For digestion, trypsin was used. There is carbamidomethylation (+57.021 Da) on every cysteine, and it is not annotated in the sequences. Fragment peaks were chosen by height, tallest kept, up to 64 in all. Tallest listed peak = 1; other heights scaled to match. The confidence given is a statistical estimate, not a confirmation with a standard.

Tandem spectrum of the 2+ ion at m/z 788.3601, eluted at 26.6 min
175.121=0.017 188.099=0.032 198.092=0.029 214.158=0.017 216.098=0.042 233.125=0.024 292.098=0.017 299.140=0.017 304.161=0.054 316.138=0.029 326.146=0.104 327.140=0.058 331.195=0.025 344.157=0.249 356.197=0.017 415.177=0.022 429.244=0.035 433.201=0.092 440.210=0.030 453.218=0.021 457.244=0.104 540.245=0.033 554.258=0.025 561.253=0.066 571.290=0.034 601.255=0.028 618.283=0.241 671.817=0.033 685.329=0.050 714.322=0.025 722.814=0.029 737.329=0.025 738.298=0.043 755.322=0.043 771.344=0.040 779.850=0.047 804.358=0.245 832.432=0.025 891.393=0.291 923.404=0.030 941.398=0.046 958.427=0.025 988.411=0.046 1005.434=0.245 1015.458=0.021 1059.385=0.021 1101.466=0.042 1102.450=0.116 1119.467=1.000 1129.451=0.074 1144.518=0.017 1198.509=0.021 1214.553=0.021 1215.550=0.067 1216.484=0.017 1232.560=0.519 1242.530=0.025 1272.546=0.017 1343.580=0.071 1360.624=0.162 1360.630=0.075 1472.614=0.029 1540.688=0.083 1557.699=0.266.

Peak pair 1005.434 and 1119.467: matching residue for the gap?
The interval measures 114.033 and matches asparagine (N), residue mass 114.043.

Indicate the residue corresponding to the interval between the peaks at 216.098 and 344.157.
The interval measures 128.059 and matches glutamine (Q), residue mass 128.059.

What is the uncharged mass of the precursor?
In daltons, 1574.706, from (m/z − 1.00728) × 2.

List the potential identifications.
NTQINNSWGQEER
Reliability: 99%

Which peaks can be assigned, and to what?
175.121	y1
216.098	b2
304.161	y2
326.146	b3-H2O
344.157	b3
429.244	a4
433.201	y3
440.210	b4-NH3
457.244	b4
554.258	b5-NH3
561.253	y4
571.290	b5
601.255	y5-NH3
618.283	y5
671.817	y11-H2O^2
685.329	b6
722.814	y12-NH3^2
755.322	b7-NH3
779.850	prec-NH3^2
804.358	y6
891.393	y7
941.398	b8-NH3
958.427	b8
988.411	y8-NH3
1005.434	y8
1015.458	b9
1101.466	y9-H2O
1102.450	y9-NH3
1119.467	y9
1214.553	y10-H2O
1215.550	y10-NH3
1232.560	y10
1272.546	b11
1343.580	y11-NH3
1360.624	y11

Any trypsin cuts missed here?
No, none.